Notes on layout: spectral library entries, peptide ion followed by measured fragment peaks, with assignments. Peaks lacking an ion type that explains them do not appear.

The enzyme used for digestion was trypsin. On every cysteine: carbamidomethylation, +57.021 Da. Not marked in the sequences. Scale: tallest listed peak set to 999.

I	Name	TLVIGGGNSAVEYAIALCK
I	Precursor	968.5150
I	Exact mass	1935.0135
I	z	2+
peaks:
picco 133.04 int. 17 = Imm-C(cam)
picco 136.08 int. 36 = Imm-Y
picco 147.11 int. 28 = y1
picco 185.16 int. 114 = int(LV-CO)
picco 187.14 int. 544 = a2
picco 213.16 int. 72 = int(LV)
picco 215.14 int. 999 = b2
picco 286.11 int. 24 = int(GGGN)
picco 307.14 int. 231 = y2
picco 314.21 int. 601 = b3
picco 420.23 int. 120 = y3
picco 427.29 int. 23 = b4
picco 491.26 int. 287 = y4
picco 604.35 int. 114 = y5
picco 675.39 int. 130 = y6
picco 838.45 int. 120 = y7
picco 1066.56 int. 163 = y9
picco 1137.60 int. 86 = y10
picco 1224.62 int. 71 = y11
picco 1395.69 int. 56 = y13
picco 1452.72 int. 137 = y14
picco 1492.72 int. 23 = y15-NH3
picco 1509.74 int. 305 = y15
picco 1622.82 int. 65 = y16
picco 1623.82 int. 80 = y16 M+1
Match probability: 99%

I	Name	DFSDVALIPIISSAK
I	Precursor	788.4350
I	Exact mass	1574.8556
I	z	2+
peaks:
picco 120.08 int. 226 = Imm-F
picco 129.10 int. 88 = y1-H2O
picco 147.11 int. 52 = y1
picco 183.15 int. 110 = int(IP-CO)
picco 203.07 int. 44 = int(SD)
picco 211.14 int. 127 = int(IP)
picco 235.11 int. 650 = a2
picco 263.10 int. 392 = b2
picco 284.20 int. 50 = int(VAL)
picco 286.14 int. 60 = int(DVA)
picco 302.13 int. 77 = int(SDV)
picco 305.18 int. 55 = y3
picco 324.23 int. 155 = int(LIP)
picco 332.13 int. 92 = b3-H2O
picco 350.13 int. 138 = b3
picco 373.17 int. 79 = int(SDVA)
picco 392.21 int. 204 = y4
picco 399.22 int. 51 = int(DVAL)
picco 411.26 int. 52 = int(PIIS)
picco 447.15 int. 105 = b4-H2O
picco 465.16 int. 263 = b4
picco 505.30 int. 177 = y5
picco 564.23 int. 89 = b5
picco 617.26 int. 44 = b6-H2O
picco 635.27 int. 101 = b6
picco 715.43 int. 999 = y7
picco 748.35 int. 71 = b7
picco 828.52 int. 369 = y8
picco 941.60 int. 310 = y9
picco 1012.64 int. 509 = y10
picco 1111.71 int. 92 = y11
picco 1226.74 int. 58 = y12
Match probability: 99%